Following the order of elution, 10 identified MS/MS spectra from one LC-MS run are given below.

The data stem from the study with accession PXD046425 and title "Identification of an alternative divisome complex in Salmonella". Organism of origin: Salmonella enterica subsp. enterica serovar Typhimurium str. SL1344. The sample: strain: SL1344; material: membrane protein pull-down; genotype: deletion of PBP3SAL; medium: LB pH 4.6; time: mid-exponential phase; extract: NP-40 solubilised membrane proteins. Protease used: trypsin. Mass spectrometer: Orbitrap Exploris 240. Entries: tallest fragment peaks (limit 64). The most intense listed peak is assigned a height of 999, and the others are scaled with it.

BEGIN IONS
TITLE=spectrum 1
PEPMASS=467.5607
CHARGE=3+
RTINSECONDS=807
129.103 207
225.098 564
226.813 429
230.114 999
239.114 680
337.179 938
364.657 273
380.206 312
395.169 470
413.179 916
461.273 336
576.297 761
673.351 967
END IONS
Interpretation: HSSTISDPDTNVK, fairly high, 90%
Elemental formula: C57H93N17O24
Mass error: +1.7 ppm
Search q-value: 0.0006
Labelled peaks: y4 461.273, y5 +D 576.297, y6 +P 673.351, y6^2 337.179, b2 +HS 225.098, b4 +ST 413.179, y1-18 129.103, b4-18 395.169

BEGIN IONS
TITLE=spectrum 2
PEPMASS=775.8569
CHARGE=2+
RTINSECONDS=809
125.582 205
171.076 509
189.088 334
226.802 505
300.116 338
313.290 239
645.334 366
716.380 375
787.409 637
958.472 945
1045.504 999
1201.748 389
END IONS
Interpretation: STESTSGNAANNELR, fairly high, 90%
Elemental formula: C59H99N21O28
Mass error: +1.6 ppm
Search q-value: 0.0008
Labelled peaks: y5 645.334, y7 +AA 787.409, y9 +GN 958.472, y10 +S 1045.504, b2 +ST 189.088, b2-18 171.076, b3-18 300.116

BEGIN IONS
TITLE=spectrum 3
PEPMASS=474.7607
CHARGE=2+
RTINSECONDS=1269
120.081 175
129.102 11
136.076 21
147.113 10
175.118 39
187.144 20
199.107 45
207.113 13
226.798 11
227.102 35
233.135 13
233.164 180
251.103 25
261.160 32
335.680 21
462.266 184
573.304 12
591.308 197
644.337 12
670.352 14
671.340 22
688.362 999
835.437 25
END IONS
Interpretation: IFPESTVR, high, 99%
Elemental formula: C43H69N11O13
Mass error: -0.8 ppm
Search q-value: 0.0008
Labelled peaks: y1 +R 175.118, y4 +STV 462.266, y5 +E 591.308, y6 +P 688.362, y7 +F 835.437, b2 +IF 261.160, y5-18 573.304, y6-18 670.352, y6-17 671.340, y6-18^2 335.680, a2 233.164, PE-28 internal 199.107, PE internal 227.102, F immonium 120.081

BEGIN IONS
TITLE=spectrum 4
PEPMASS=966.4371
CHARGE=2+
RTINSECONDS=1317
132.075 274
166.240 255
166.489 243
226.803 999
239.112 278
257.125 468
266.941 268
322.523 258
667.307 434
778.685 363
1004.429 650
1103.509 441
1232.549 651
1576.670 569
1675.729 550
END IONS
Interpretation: QQVTDQEVSSYYDQNK, fairly high, 90%
Elemental formula: C81H122N22O33
Mass error: +2.7 ppm
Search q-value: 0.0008
Labelled peaks: y5 667.307, y8 +SSY 1004.429, y9 +V 1103.509, y10 +E 1232.549, y13 +TDQ 1576.670, y14 +V 1675.729, b2 +QQ 257.125, b2-18 239.112

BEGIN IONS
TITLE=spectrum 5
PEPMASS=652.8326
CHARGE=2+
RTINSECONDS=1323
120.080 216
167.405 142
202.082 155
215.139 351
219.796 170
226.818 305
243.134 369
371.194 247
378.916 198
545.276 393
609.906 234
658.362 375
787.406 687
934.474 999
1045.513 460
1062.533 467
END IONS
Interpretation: LEQFEINQQR, high, 99%
Elemental formula: C56H89N17O19
Mass error: -1.1 ppm
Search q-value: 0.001
Labelled peaks: y4 545.276, y5 +I 658.362, y6 +E 787.406, y7 +F 934.474, y8 +Q 1062.533, b2 +LE 243.134, b3 +Q 371.194, y8-17 1045.513, a2 215.139, F immonium 120.080

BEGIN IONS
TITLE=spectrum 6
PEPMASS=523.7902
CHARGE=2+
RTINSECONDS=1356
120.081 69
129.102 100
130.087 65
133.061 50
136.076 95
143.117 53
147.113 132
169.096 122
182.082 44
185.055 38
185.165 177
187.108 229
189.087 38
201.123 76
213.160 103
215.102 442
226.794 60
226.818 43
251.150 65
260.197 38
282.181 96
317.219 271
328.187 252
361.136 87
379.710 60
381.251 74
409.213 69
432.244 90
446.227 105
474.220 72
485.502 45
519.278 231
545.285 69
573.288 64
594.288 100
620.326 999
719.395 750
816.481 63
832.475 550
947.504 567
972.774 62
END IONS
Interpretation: VDLVTSDGIK, high, 99%
Elemental formula: C45H79N11O17
Mass error: +0.3 ppm
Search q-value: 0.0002
Labelled peaks: y1 +K 147.113, y2 +I 260.197, y3 +G 317.219, y4 +D 432.244, y5 +S 519.278, y6 +T 620.326, y7 +V 719.395, y8 +L 832.475, y9 +D 947.504, b2 +VD 215.102, b3 +L 328.187, y1-18 129.102, y1-17 130.087, a2 187.108, LV-28 internal 185.165, TS internal 189.087, VT internal 201.123, LV internal 213.160, TSDG internal 361.136

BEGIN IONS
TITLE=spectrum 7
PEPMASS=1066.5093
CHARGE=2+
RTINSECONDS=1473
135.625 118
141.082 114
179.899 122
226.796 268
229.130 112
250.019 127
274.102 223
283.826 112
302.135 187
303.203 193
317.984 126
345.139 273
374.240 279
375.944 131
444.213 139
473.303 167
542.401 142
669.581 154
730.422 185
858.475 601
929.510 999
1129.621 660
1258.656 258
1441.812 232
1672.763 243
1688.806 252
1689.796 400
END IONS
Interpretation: VSDAASNDNESLAGAEQVAGVK, fairly high, 90%
Elemental formula: C86H142N26O37
Mass error: +0.5 ppm
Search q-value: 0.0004
Labelled peaks: y3 +GVK 303.203, y4 +A 374.240, y5 +V 473.303, y7 +EQ 730.422, y9 +GA 858.475, y10 +A 929.510, y12 +SL 1129.621, y13 +E 1258.656, y17 1688.806, b3 +VSD 302.135, b5 +AA 444.213, SDA internal 274.102, SDAA internal 345.139, y17 isotope 1689.796

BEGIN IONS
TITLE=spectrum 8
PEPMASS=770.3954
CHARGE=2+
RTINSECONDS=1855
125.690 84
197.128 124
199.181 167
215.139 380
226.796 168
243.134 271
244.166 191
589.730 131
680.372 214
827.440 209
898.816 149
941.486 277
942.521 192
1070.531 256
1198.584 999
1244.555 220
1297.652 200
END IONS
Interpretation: ELVGAENFYTGIAR, fairly high, 90%
Elemental formula: C69H106N18O22
Mass error: +2.2 ppm
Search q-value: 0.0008
Labelled peaks: y6 680.372, y7 +F 827.440, y8 +N 941.486, y9 +E 1070.531, y11 +GA 1198.584, y12 +V 1297.652, b2 +EL 243.134, a2 215.139

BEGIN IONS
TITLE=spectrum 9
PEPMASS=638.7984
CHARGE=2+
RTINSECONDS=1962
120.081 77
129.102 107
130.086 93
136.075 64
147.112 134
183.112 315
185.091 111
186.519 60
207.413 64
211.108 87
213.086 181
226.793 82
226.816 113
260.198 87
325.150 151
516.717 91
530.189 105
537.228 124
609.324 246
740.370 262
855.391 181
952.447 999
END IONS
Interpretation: [Gln->pyro-Glu]-QVNPDMADYIK, high, 99%
Elemental formula: C56H85N13O19S
Mass error: +1.3 ppm
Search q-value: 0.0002
Labelled peaks: y1 +K 147.112, y2 +I 260.198, y5 +ADY 609.324, y6 +M 740.370, y7 +D 855.391, y8 +P 952.447, b2 +[Gln->pyro-Glu]-QV 211.108, b3 +N 325.150, b5 +PD 537.228, y1-18 129.102, y1-17 130.086, a2 183.112, PD-28 internal 185.091, PD internal 213.086, PDMAD internal 530.189, Y immonium 136.075

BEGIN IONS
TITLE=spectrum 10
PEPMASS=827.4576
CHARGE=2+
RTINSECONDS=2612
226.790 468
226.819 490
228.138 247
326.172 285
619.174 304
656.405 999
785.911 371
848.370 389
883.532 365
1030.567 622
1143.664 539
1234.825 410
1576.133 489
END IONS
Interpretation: DPLNALM[Oxidation]NIPAILSR, fairly high, 90%
Elemental formula: C72H124N20O22S
Mass error: +5.2 ppm
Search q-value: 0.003
Labelled peaks: y6 656.405, y8 +NI 883.532, y9 +M[Oxidation] 1030.567, y10 +L 1143.664, b3 +DPL 326.172